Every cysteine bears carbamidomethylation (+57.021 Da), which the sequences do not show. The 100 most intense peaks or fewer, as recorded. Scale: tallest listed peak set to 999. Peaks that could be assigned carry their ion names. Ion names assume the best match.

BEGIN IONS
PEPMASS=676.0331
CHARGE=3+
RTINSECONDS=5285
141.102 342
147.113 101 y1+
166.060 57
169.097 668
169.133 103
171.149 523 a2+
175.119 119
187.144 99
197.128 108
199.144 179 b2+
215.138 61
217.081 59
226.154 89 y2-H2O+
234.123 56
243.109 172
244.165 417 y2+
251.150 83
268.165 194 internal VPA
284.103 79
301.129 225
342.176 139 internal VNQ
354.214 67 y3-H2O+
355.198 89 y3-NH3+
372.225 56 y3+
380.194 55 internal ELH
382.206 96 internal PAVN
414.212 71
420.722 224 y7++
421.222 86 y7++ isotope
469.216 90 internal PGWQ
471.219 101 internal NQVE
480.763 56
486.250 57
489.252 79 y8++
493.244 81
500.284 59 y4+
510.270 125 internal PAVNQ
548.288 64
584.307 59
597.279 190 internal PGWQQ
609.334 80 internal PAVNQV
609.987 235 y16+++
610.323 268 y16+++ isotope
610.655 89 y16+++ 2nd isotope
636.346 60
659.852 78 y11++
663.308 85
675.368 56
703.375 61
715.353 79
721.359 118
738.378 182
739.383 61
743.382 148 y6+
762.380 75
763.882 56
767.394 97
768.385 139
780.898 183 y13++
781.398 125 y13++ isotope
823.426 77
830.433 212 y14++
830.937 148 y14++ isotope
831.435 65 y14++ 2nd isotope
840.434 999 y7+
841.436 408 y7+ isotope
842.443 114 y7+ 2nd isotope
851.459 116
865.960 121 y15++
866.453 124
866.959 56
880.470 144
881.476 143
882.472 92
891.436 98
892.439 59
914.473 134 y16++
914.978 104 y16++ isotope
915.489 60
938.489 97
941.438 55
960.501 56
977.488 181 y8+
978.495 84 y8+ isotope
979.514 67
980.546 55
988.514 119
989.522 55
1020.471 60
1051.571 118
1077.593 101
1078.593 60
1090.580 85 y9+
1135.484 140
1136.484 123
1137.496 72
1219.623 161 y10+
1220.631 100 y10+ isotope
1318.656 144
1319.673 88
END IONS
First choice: VVPAVNQVELHPGWQQPK (confidence 99%)
Mods: none
Chemical formula: C93H144N26O25
Theoretical neutral mass: 2025.0796 Da
Error: -1.0 ppm
Explained intensity: 54%
Bond coverage: 14 of 17
From protein: NADP-dependent oxidoreductase domain-containing protein (LOC100792657, A0A0R0KKR3)
Residues: 174-191
Organism: Glycine max
Observed mass: 2025.077 Da
Order taken from the database: N6-Q7, G13-W14

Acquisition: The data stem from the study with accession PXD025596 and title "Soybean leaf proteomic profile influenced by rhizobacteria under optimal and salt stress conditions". The sample was taken from Glycine max. Sample details: material: leaf; setting: growth chamber, vermiculite; time: 28 days after planting. Proteolysis: trypsin. The data come from Q Exactive HF.